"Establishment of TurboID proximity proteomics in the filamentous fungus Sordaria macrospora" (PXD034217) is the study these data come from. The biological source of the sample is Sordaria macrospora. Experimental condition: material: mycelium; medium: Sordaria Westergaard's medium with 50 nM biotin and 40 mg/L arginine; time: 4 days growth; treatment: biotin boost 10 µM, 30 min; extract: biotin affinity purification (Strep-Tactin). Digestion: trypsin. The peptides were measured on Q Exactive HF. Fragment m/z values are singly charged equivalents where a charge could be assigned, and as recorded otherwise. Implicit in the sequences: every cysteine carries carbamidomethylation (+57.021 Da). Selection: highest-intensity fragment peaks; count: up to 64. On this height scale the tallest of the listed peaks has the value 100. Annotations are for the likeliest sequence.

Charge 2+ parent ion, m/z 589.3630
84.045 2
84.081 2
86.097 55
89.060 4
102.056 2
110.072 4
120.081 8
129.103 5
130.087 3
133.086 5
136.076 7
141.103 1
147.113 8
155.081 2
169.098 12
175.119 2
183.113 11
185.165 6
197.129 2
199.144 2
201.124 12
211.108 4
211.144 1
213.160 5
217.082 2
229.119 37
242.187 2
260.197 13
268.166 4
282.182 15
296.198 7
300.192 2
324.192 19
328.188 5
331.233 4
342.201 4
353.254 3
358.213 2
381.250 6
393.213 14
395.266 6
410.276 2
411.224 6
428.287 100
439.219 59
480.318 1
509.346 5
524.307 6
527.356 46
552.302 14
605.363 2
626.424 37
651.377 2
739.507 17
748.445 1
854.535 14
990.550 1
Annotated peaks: 84.05 -> a1, 84.08 -> imm K-NH3, 86.10 -> imm L/I, 129.10 -> y1-H2O, 130.09 -> y1-NH3, 141.10 -> internal PA-CO, 147.11 -> y1, 169.10 -> internal PA, 183.11 -> a2, 185.17 -> internal VL-CO, 197.13 -> internal VP, 199.14 -> internal VV, 201.12 -> internal LD-CO, 211.11 -> b2, 213.16 -> internal VL, 229.12 -> internal LD, 242.19 -> y2-H2O, 260.20 -> y2, 268.17 -> internal VPA, 282.18 -> internal PAL, 296.20 -> a3, 324.19 -> b3, 328.19 -> internal VLD, 331.23 -> y3, 342.20 -> internal LDL, 381.25 -> internal VPAL, 410.28 -> y4-H2O, 411.22 -> a4, 428.29 -> y4, 439.22 -> b4, 524.31 -> a5, 527.36 -> y5, 552.30 -> b5, 626.42 -> y6, 651.38 -> b6, 739.51 -> y7, 854.54 -> y8
Possible sequences:
* (-17.03)-QVLDLVVPALK (prob. 0.99)
Formula: C56H96N12O15
Mass error: -0.3 ppm
Matched intensity: 88%
Bonds covered: 9 of 10
Protein match: Importin N-terminal domain-containing protein (SMACR_03526, A0A8S9A677)
Protein positions: 412-422
Species: Sordaria macrospora
Observed mass: 1176.711 Da
Stretches of unproven order: Q1-V2